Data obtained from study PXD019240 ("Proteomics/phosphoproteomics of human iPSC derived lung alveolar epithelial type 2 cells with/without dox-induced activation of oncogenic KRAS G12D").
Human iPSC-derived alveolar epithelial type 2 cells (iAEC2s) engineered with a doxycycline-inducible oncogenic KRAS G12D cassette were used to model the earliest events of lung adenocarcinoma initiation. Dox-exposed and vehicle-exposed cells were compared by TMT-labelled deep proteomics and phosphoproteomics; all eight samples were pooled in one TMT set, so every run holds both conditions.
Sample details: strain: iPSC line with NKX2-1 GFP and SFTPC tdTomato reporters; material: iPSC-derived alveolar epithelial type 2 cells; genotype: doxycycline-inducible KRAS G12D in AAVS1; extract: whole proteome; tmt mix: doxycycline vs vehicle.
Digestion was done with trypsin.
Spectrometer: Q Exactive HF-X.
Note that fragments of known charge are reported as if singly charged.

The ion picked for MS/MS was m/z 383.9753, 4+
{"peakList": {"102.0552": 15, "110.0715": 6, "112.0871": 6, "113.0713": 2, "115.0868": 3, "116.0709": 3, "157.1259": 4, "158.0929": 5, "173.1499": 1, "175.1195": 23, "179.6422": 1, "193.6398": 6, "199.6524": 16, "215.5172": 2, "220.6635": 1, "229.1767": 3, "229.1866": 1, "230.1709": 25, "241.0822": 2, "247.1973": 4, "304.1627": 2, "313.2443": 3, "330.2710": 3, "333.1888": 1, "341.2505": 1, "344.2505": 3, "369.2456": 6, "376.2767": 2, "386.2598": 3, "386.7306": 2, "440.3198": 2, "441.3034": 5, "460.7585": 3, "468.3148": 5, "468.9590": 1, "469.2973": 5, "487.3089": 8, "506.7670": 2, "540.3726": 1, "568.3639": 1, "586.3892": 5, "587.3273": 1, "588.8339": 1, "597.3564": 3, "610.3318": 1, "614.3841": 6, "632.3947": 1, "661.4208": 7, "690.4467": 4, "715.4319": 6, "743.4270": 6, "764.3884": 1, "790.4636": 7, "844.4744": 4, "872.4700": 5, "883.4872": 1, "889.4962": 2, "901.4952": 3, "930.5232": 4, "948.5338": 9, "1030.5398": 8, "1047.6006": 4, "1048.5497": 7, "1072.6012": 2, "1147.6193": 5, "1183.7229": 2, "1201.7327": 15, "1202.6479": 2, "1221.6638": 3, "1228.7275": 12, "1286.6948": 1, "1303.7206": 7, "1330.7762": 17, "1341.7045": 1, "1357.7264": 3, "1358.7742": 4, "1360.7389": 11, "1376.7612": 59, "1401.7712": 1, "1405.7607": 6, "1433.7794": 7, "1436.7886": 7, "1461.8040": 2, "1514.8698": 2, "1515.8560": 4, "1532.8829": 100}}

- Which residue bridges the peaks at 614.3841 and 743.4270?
  Gap of 129.0429 observed, consistent with residue mass 129.0426 for glutamate (E).

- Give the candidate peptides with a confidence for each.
  (+229.16)-RVEEEK(+229.16)ER [almost certain]

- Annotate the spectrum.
  102.06 imm. E, 112.09 imm. R-NH3, 158.09 y1-NH3, 175.12 y1, 193.64 b1 2+, 230.17 cleaved tag, 304.16 y2, 386.73 y4-H2O 2+, 468.31 b2-NH3, 586.39 a3, 597.36 b3-NH3, 614.38 b3, 661.42 y3, 715.43 a4, 743.43 b4, 790.46 y4, 844.47 a5, 872.47 b5, 901.50 y5-H2O, 1030.54 y6-H2O, 1048.55 y6, 1147.62 y7, 1330.78 a7, 1358.77 b7, 1532.88 parent

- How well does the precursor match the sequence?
  The mass error is -0.2 ppm, as the calculated m/z is 383.9754.